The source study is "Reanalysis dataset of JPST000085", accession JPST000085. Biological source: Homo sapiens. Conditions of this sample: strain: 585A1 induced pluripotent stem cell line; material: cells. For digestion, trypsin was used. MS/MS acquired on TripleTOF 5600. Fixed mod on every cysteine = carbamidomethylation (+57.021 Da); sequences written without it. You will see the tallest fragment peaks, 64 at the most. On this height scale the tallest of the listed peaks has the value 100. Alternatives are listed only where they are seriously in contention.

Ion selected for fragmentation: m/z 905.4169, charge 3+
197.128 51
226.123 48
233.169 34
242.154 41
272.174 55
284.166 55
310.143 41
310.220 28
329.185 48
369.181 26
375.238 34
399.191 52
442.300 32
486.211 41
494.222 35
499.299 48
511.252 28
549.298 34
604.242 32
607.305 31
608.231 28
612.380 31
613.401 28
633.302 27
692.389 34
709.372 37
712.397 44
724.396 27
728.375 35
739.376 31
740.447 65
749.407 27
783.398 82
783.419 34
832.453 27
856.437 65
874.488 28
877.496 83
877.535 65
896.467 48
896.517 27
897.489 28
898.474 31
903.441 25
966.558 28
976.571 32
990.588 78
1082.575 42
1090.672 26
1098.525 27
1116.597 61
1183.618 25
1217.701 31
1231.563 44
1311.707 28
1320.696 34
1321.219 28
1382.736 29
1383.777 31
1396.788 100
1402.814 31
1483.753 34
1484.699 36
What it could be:
1. GPENIICSCISPCGSWIAYSTVSR: probable, 90%
PTMs: only the fixed ones; Molecular formula: C115H180N32O38S3; Calculated mass: 2713.2298 Da; Explained intensity: 14%; Cleavages seen: 6 of 23; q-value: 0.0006; From protein: U3 small nucleolar RNA-associated protein 4 homolog (UTP4, Q969X6); Taxon: Homo sapiens; Measured neutral mass: 2713.229 Da; Residues whose order the peaks leave open: G1-I5, I6-S11, P12-S15, A18-Y19, S20-R24
Peak identities:
- b_5-NH3, 494.222
- b_5, 511.252
- y_5, 549.298
- b_6-NH3, 607.305
- y_7, 783.398
- y_8, 896.467
- y_9, 1082.575
- b_11, 1231.563